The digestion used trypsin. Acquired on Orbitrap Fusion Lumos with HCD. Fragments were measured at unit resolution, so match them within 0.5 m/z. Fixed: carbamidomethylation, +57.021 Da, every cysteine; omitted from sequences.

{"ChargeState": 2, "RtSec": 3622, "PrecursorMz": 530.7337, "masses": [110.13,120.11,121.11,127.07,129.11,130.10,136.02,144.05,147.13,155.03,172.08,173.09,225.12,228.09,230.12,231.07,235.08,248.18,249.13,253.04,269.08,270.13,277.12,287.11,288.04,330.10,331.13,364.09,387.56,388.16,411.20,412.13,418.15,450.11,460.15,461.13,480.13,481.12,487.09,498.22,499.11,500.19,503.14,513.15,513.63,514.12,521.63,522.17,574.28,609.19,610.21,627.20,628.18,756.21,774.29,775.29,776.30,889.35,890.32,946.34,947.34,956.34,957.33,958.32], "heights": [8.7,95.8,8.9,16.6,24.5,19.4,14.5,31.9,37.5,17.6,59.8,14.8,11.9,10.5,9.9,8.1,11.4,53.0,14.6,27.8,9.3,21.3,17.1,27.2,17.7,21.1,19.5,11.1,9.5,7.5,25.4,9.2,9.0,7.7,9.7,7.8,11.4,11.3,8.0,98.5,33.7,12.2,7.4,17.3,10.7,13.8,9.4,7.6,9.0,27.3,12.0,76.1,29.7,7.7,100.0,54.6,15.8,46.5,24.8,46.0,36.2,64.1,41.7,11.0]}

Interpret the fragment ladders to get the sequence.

The precursor sits at m/z 530.7337 with charge 2+, so the neutral mass is 1059.453 Da.

The y-ion series, read from the C-terminus, with a start of 19.018 (water plus a proton):
y1 147.13: +128.11 = K/Q
y2 248.18: +101.05 = T
y3 411.20: +163.02 = Y
y4 498.22: +87.02 = S
y5 627.20: +128.98 = E
y6 774.29: +147.09 = F
y7 889.35: +115.06 = D
y8 946.34: +56.99 = G
Spacing between the final y ion and MH+: 114.12 = N

We read the b series from the N-terminus, starting from a proton (1.007):
b2 172.08: +171.07 = a mass that would fit G + N
b3 287.11: +115.03 = D

Record: peptide NGDFESYTK, matched; mass 1059.451 Da, calculated. Caveat: nothing in these steps tells K from Q.

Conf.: 99%
Fragment matches: y6 at 774.29; y4 at 498.22; imm. F at 120.11; y5 at 627.20; b2 at 172.08; y6 isotope at 775.29; y2 at 248.18; y7 at 889.35; y8 at 946.34; y1 at 147.13; y4 isotope at 499.11; a2 at 144.05; y5 isotope at 628.18; b3 at 287.11; y3 at 411.20; y7 isotope at 890.32; y1-H2O at 129.11; b3-NH3 at 270.13; b2-NH3 at 155.03; imm. Y at 136.02; y2-H2O at 230.12; precursor-H2O++ at 521.63; b3-H2O at 269.08; y3 isotope at 412.13; y6-H2O at 756.21; y6++ at 388.16